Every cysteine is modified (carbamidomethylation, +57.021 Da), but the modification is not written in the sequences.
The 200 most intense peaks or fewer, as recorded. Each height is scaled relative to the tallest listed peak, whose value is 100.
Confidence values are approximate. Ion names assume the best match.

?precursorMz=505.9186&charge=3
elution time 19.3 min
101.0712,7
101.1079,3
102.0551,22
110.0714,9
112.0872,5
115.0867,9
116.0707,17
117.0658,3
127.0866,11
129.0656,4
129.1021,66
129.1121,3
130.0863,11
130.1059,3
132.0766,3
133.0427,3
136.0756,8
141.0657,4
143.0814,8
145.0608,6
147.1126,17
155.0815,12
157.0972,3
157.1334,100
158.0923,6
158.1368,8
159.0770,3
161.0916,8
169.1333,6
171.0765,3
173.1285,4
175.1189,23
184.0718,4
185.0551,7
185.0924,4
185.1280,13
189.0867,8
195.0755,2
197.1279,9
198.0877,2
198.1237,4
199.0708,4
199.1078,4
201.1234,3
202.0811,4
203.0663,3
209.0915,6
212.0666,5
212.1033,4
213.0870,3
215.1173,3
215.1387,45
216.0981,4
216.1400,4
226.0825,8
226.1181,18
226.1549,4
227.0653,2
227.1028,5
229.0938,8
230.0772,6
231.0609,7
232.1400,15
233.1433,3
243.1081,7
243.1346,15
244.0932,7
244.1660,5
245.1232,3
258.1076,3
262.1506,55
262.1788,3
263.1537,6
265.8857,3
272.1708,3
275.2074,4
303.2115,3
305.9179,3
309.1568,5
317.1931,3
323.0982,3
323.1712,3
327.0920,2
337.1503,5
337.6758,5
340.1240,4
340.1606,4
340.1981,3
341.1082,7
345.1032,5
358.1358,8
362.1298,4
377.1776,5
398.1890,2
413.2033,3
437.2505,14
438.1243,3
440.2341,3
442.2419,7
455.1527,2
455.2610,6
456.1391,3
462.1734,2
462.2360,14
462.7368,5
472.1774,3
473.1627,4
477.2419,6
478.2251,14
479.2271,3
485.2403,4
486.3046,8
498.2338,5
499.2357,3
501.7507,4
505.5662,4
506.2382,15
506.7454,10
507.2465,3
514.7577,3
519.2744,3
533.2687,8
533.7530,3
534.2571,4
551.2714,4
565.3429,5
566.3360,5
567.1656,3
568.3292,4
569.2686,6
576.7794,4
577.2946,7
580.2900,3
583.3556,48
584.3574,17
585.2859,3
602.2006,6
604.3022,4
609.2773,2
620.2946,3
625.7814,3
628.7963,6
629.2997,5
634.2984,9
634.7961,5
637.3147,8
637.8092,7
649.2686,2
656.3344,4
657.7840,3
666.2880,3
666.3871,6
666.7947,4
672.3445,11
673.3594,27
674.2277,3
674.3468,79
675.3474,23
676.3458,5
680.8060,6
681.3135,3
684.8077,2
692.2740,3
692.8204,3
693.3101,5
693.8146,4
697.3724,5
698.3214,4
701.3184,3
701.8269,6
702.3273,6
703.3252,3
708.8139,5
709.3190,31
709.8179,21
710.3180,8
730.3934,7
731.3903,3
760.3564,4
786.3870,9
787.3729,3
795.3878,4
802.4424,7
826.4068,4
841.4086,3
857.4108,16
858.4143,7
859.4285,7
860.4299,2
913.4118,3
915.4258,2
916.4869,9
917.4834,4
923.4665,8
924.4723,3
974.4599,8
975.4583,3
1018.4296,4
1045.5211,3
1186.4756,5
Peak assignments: 175.1189 y1 +R, 262.1506 y2 +S, 377.1776 y3 +N[Deamidated], 478.2251 y4 +T, 577.2946 y5 +V, 674.3468 y6 +P, 337.6758 y6^2, 802.4424 y7 +K, 916.4869 y8 +N, 1045.5211 y9 +E, 580.2900 y10^2 +N, 637.3147 y11^2 +N, 701.8269 y12^2 +E, 243.1346 b2 +LE, 158.0923 y1-17, 245.1232 y2-17, 656.3344 y6-18, 514.7577 y9-17^2, 628.7963 y11-17^2, 692.8204 y12-18^2, 215.1387 a2, 340.1240 internal ENN-18, 340.1981 internal NKP, 358.1358 internal ENN, 413.2033 internal PVTN[Deamidated], 472.1774 internal NNEN, 101.1079 immonium K, 102.0551 immonium E, 112.0872 immonium R-17, 129.1121 immonium R, 216.1400 a2+i, 263.1537 y2+i, 479.2271 y4+i, 629.2997 y11-17^2+i, 675.3474 y6+i, 676.3458 y6+2i, 702.3273 y12^2+i, 917.4834 y8+i
Leading candidate: LENNENKPVTN[Deamidated]SR
Estimated probability: 99%
PTMs: deamidation on N11
Chemical formula: C61H102N20O25
Calculated monoisotopic mass: 1514.7325 Da
Error: +1.0 ppm
Observed mass: 1514.734 Da

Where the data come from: Species: Homo sapiens. Sample conditions: strain: VCaP; material: prostate cancer cell line. The peptides result from digestion with trypsin. Precursors were fragmented using HCD; instrument: Q Exactive Plus.